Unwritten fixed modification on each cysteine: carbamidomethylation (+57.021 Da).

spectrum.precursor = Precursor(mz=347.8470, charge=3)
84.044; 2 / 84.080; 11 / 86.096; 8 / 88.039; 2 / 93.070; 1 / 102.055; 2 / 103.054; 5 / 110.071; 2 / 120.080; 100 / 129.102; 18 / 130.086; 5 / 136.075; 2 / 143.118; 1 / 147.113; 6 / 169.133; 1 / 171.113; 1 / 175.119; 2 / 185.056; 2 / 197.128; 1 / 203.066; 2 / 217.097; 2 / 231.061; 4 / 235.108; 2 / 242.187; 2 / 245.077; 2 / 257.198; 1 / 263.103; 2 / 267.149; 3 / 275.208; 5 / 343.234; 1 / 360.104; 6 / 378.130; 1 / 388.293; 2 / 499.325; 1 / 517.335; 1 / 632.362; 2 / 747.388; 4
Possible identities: {"FFDDEIKK": "firm, 99%"}
Error: +1.3 ppm
Explained intensity: 89%
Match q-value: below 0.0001
Taxon: Toxoplasma gondii
Peak assignments:
84.044: imm E-H2O
84.080: imm K-NH3
86.096: imm L/I
88.039: imm D
102.055: imm E
120.080: imm F
129.102: y1-H2O
130.086: y1-NH3
147.113: y1
203.066: internal-DD-CO
231.061: internal-DD
235.108: internal-FD-CO
242.187: internal-IK
245.077: internal-DE
257.198: y2-H2O
263.103: internal-FD
267.149: a2
275.208: y2
360.104: internal-DDE
378.130: internal-FDD
388.293: y3
499.325: y4-H2O
517.335: y4
632.362: y5
747.388: y6

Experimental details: The sample was prepared from Toxoplasma gondii ME49. The sample: strain: ME49; extract: in-gel tryptic digest. Digested with trypsin. MS used: Orbitrap Eclipse.